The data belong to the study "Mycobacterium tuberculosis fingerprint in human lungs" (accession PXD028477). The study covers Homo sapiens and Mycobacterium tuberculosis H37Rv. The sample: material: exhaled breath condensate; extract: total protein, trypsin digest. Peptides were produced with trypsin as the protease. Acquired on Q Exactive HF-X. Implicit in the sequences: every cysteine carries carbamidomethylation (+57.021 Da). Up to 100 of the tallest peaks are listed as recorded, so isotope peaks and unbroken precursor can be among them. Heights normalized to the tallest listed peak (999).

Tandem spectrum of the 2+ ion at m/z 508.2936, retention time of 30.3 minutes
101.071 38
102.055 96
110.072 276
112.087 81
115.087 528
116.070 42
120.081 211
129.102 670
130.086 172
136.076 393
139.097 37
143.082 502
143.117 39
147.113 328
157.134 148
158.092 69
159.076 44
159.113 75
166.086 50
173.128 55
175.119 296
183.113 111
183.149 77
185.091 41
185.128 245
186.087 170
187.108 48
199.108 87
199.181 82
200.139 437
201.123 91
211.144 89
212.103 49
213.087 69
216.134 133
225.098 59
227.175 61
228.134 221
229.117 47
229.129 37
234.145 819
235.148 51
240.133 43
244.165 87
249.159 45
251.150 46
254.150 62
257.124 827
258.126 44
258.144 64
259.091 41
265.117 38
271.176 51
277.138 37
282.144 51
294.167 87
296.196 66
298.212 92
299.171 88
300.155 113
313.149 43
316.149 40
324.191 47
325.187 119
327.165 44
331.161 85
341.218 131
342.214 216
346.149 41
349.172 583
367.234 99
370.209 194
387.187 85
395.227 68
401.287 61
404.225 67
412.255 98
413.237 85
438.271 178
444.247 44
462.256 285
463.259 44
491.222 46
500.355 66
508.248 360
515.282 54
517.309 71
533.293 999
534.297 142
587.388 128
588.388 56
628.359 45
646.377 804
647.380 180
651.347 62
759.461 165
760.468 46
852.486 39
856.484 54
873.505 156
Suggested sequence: AANLIAIDSK
Certainty: near certain
Precursor error: +1.7 ppm | Bonds covered: 8 of 9 | Measured neutral mass: 1014.573 Da | Order not shown by the fragments: none
Ions assigned:
  115.087 a2
  129.102 y1-H2O
  130.086 y1-NH3
  143.082 b2
  147.113 y1
  157.134 internal IA-CO
  158.092 internal AN-CO
  185.128 internal IA
  186.087 internal AN
  199.181 internal LI-CO
  200.139 internal NL-CO
  201.123 internal ID-CO
  216.134 y2-H2O
  227.175 internal LI
  228.134 internal NL
  229.117 internal ID
  229.129 a3
  234.145 y2
  235.148 y2 13C
  257.124 b3
  258.126 b3 13C
  258.144 y5-H2O²⁺
  298.212 internal LIA
  299.171 internal ANL
  300.155 internal AID
  316.149 internal IDS
  331.161 y3-H2O
  341.218 internal NLI
  342.214 a4
  349.172 y3
  370.209 b4
  387.187 internal AIDS
  412.255 internal ANLI
  413.237 internal IAID
  444.247 y4-H2O
  462.256 y4
  463.259 y4 13C
  515.282 y5-H2O
  533.293 y5
  534.297 y5 13C
  646.377 y6
  647.380 y6 13C
  759.461 y7
  760.468 y7 13C
  856.484 y8-NH3
  873.505 y8